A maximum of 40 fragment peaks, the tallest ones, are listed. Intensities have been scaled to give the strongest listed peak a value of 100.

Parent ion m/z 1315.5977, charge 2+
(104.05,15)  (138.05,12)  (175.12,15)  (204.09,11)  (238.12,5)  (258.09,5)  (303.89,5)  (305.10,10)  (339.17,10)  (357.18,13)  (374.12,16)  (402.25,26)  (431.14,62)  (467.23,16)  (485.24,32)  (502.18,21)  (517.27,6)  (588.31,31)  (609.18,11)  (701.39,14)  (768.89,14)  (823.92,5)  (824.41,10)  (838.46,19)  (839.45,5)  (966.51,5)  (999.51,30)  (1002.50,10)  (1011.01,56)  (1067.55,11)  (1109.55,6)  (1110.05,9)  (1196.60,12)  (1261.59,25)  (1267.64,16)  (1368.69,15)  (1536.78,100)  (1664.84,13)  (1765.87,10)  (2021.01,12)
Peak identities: Imm-M 104.05, y1 175.12, b2-CH4SO 258.09, int. PSAT 357.18, y3 402.25, int. PSATQ 485.24, y4 517.27, y5 588.31, y6 701.39, y14++ 768.89, y15-H2O++ 823.92, y15-NH3++ 824.41, y7 838.46, y8 966.51, y19-NH3++ 1002.50, y19++ 1011.01, y9 1067.55, y10 1196.60, y11 1267.64, y12 1368.69, y14 1536.78, y15 1664.84, y16 1765.87, y19 2021.01
Assignment: (+43.01)-MM(+15.99)C(+57.02)GAPSATQPATAETQHIADQVR
Confidence: more likely than not
Runners-up: (+43.01)-M(+15.99)MC(+57.02)GAPSATQPATAETQHIADQVR [less likely]
The peaks do not settle the modification site.
Protein match: Cystatin-B (CSTB, P04080) | Position in protein: 1-24 | Protein's organism: Homo sapiens

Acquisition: The sample is from Homo sapiens. Conditions of this sample: material: stimulated saliva; extract: LysC and trypsin digest; method: nano-LC C18 reversed phase, Q Exactive HF, top12 DDA HCD. Proteolysis: trypsin. The peptide ions were fragmented by HCD.